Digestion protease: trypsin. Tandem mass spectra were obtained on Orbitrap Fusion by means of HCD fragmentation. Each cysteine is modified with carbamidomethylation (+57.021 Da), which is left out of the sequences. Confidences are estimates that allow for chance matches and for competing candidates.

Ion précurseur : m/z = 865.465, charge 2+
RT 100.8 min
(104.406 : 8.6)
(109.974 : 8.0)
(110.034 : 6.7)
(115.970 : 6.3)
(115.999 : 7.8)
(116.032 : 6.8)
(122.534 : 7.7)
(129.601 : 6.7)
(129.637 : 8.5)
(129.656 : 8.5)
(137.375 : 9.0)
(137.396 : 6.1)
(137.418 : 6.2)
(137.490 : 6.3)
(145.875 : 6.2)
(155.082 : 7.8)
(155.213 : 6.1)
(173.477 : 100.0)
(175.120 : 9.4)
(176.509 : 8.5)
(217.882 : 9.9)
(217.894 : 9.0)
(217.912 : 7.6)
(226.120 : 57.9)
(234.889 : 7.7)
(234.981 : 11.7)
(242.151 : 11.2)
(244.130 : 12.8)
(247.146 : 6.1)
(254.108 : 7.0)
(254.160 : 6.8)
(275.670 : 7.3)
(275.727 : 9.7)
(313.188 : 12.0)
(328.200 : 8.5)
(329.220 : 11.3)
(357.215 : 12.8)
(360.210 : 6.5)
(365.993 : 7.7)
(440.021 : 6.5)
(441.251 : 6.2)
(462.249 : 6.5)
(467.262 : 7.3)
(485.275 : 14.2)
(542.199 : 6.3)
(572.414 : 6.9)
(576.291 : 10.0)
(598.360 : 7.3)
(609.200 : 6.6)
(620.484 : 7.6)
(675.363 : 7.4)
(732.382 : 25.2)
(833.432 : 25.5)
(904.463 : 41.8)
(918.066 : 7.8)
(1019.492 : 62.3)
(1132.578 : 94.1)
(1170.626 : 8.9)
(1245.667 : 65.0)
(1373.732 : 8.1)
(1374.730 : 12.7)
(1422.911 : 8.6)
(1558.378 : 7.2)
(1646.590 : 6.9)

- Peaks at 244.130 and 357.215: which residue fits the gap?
  The interval measures 113.085 and matches leucine or isoleucine (L/I), residue mass 113.084.

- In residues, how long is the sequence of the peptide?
  Length: 16 residues.

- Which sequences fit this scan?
  ATALQILDATGVNWTR
Assignment confidence: 0.99

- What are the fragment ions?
  b2-H2O	155.082
y1	175.120
b3-H2O	226.120
int LQ	242.151
b3	244.130
int ALQ	313.188
a4	329.220
b4	357.215
y3	462.249
b5-H2O	467.262
b5	485.275
y4	576.291
b6	598.360
y5	675.363
y6	732.382
y7	833.432
y8	904.463
y9	1019.492
y10	1132.578
y11	1245.667
y12	1373.732
y12 13C	1374.730